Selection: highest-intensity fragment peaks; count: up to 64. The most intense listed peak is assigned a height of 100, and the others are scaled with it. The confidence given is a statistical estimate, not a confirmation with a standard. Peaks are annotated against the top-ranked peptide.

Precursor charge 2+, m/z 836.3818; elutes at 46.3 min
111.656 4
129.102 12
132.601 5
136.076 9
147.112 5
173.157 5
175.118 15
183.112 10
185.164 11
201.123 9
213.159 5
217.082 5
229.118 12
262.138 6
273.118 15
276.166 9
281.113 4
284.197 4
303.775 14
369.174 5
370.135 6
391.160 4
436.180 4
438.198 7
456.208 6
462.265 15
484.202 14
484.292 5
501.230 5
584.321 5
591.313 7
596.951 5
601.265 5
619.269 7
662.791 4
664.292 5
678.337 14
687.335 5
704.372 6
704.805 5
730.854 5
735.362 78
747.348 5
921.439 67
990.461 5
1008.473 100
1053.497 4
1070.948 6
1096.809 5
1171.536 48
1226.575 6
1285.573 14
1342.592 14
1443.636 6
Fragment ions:
  136.076 Imm-Y
  175.118 y1
  201.123 a2
  217.082 internal DT
  229.118 b2
  273.118 internal TGN
  276.166 y2
  369.174 b4-H2O
  436.180 internal TGNY
  462.265 y4
  484.202 b5-NH3
  501.230 b5
  591.313 y5
  664.292 b6
  678.337 y6
  735.362 y7
  921.439 y8
  990.461 y9-H2O
  1008.473 y9
  1171.536 y10
  1285.573 y11
  1342.592 y12
  1443.636 y13
Sequence: LDTGNYSWGSESVTR 99%
Molecular formula: C71H106N20O27 | Monoisotopic mass: 1670.7536 Da | Precursor error: -2.7 ppm | Observed mass: 1670.749 Da | Order taken from the database: L1-D2, S12-V13

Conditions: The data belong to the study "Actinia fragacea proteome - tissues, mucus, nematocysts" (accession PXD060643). Origin (species): Actinia fragacea. Cleavage enzyme: trypsin. Instrument used: Q Exactive HF.